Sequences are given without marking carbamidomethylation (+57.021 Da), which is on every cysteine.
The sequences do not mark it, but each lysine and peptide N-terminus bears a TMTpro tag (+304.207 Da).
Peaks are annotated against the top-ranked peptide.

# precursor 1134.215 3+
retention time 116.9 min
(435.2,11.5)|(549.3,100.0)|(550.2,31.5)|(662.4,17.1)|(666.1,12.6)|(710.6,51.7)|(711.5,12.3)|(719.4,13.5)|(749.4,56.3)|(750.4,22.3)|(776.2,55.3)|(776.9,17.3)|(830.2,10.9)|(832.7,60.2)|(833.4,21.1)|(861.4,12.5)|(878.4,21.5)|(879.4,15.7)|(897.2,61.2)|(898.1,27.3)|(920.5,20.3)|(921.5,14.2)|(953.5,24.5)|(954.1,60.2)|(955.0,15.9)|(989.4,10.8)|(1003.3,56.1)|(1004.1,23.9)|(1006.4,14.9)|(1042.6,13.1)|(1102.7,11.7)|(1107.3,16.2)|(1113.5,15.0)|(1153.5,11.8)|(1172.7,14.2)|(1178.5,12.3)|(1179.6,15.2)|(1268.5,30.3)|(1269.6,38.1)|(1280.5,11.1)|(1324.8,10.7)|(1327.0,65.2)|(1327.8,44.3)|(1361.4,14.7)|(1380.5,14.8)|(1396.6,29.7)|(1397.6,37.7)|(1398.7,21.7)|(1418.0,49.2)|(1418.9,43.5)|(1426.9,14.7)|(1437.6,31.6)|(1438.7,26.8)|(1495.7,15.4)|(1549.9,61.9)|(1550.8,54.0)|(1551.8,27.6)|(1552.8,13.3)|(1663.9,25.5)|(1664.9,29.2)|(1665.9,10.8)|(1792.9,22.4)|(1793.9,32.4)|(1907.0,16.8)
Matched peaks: 549.3 is y4, 1327.0 is b20^2+, 897.2 is b13^2+, 832.7 is b12^2+, 749.4 is y6, 1003.3 is b15^2+, 1437.6 is b10, 550.2 is y4 13C, 1268.5 is y10, 1396.6 is y11, 1664.9 is b12 13C, 1438.7 is b10 13C, 1663.9 is b12, 953.5 is b14^2+, 1792.9 is b13, 750.4 is y6 13C, 878.4 is y7, 920.5 is b5, 662.4 is y5, 1495.7 is y12, 1006.4 is y8, 1361.4 is b21-18^2+, 1426.9 is b22^2+, 921.5 is b5 13C, 719.4 is b10^2+, 861.4 is y7-17, 1178.5 is b7, 1153.5 is y9, 435.2 is y3, 989.4 is y8-17
Best match: DLCQVEESTALLELVQDM[Oxidation]QESINMER, very high, 99%
Monoisotopic mass: 3399.6169 Da; Taxon: Homo sapiens; Neutral mass: 3399.623 Da; Order taken from the database: D1-V5, S8-A10, M24-R26

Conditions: Sample organism: Homo sapiens. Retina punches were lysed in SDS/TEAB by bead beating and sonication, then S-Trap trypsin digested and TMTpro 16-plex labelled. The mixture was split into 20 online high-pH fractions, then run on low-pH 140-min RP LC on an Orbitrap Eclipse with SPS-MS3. Experimental condition: material: retina (macular punch inferior to fovea); mixed in multiplex: post-mortem interval 12 h and 18 h, 7 donors; fraction: high pH fraction 25% acetonitrile. For digestion, trypsin was used. Spectra were acquired by CID fragmentation; the instrument was Orbitrap Eclipse. Expect fragment mass errors of up to 0.5 m/z.